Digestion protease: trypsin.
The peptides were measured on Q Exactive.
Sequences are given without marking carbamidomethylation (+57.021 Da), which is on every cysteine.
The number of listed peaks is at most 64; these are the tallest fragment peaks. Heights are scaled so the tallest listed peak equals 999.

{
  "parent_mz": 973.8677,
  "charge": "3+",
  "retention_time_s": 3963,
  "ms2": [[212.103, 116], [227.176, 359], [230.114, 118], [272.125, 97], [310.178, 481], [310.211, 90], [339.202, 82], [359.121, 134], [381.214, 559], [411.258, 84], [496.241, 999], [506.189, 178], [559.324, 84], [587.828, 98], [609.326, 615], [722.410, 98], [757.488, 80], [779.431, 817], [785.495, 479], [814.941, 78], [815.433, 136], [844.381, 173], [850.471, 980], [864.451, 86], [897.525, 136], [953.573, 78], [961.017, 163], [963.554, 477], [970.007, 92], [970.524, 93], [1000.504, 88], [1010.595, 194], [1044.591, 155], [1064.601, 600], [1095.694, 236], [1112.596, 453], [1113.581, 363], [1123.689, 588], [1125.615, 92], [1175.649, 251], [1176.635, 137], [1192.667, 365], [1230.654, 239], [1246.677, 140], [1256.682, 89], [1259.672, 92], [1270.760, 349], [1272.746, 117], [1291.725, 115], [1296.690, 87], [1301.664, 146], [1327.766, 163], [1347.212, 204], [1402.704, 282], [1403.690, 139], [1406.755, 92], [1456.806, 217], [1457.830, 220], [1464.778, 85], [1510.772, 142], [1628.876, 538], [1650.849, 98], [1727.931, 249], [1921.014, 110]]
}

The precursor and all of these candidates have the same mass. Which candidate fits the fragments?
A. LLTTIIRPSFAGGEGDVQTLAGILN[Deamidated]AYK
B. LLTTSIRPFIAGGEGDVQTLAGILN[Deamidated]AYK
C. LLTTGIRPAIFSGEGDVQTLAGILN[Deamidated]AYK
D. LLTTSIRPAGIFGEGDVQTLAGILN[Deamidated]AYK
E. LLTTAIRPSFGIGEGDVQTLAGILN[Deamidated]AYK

D.

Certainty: 0.99
Fragment annotation: 212.103 = int QT-H2O | 227.176 = b2 | 230.114 = int QT | 272.125 = int GDV | 310.178 = y2 | 310.211 = b3-H2O | 339.202 = int PAGI | 359.121 = int GEGD | 381.214 = y3 | 411.258 = b4-H2O | 496.241 = y4 | 587.828 = y11-H2O++ | 609.326 = y5 | 722.410 = y6 | 779.431 = y7 | 785.495 = b7 | 814.941 = b16++ | 850.471 = y8 | 953.573 = b9 | 963.554 = y9 | 970.007 = b19-H2O++ | 970.524 = b19-NH3++ | 1010.595 = b10 | 1064.601 = y10 | 1095.694 = a11 | 1123.689 = b11 | 1175.649 = y11-NH3 | 1192.667 = y11 | 1270.760 = b12 | 1291.725 = y12 | 1296.690 = y25++ | 1327.766 = b13 | 1347.212 = y26++ | 1406.755 = y13 | 1456.806 = b14 | 1628.876 = b16 | 1727.931 = b17